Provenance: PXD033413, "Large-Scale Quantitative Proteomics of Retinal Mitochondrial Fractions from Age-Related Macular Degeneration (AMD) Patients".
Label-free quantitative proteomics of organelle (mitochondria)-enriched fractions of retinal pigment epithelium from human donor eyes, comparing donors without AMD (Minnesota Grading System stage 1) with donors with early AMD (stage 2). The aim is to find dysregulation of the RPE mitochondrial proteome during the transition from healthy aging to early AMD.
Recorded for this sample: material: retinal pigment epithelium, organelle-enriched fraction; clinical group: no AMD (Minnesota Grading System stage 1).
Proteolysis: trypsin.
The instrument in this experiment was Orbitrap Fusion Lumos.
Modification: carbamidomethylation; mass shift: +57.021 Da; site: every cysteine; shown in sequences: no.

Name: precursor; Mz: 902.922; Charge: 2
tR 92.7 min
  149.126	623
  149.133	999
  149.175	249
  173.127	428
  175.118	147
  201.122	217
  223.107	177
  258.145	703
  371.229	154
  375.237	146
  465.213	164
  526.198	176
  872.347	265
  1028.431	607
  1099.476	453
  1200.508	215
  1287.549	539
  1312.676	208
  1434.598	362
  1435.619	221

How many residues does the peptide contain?
The peptide has 17 residues.

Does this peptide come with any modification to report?
No modification to report.

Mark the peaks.
y4+ 465.213
y7+ 872.347
y9+ 1028.431
y10+ 1099.476
y11+ 1200.508
y12+ 1287.549
y13+ 1434.598
b2+ 201.122
b3+ 258.145
b4+ 371.229
a2+ 173.127

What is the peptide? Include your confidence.
SLGLFSTAGVEDYCASK
Confidence in the match: firm, 99%
Other candidates: none

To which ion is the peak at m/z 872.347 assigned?
At m/z 872.347: y7+, corresponding to the last 7 residues (EDYCASK), charge 1+.

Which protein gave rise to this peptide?
Retinol dehydrogenase 10 (RDH10, Q8IZV5), residues 198 to 214.

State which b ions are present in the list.
b2, b3 and b4.